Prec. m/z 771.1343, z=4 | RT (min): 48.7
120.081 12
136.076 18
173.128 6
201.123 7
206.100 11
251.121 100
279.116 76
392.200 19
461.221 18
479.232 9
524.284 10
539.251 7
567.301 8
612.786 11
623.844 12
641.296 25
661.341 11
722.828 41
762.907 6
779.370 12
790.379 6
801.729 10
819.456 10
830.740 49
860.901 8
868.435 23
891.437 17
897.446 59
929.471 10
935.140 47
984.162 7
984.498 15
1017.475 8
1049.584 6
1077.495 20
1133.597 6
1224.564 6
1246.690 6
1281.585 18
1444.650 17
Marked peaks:
m/z 524.284: y4
m/z 661.341: y5 +H
m/z 790.379: y6 +E
m/z 891.437: y7 +T
m/z 1077.495: y9 +GE
m/z 539.251: y9(2+)
m/z 1224.564: y10 +F
m/z 612.786: y10(2+)
m/z 1281.585: y11 +G
m/z 641.296: y11(2+)
m/z 1444.650: y12 +Y
m/z 722.828: y12(2+)
m/z 779.370: y13(2+) +I
m/z 860.901: y14(2+) +Y
m/z 801.729: y20(3+)
m/z 830.740: y21(3+) +S
m/z 868.435: y22(3+) +I
m/z 897.446: y23(3+) +S
m/z 935.140: y24(3+) +L
m/z 984.162: y25(3+) +F
m/z 279.116: b2 +MF
m/z 392.200: b3 +L
m/z 479.232: b4 +S
m/z 1049.584: b9
m/z 461.221: b4-18
m/z 251.121: a2
m/z 173.128: internal LS-28
m/z 201.123: internal LS
m/z 120.081: immonium F
m/z 136.076: immonium Y
m/z 984.498: y25(3+) iso1
Hits:
  MFLSISTRLPSQYIYGFGETEHTTFR 99%
PTMs: none
Calculated monoisotopic mass: 3080.5066 Da
Mass error: +0.5 ppm
Explained intensity: 90%
Stretches of unproven order: T7-L9, P10-Q12, G18-E19, T23-R26

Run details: Experimental condition: run type: standard. Precursor fragmentation: HCD. Source: synthetic peptides.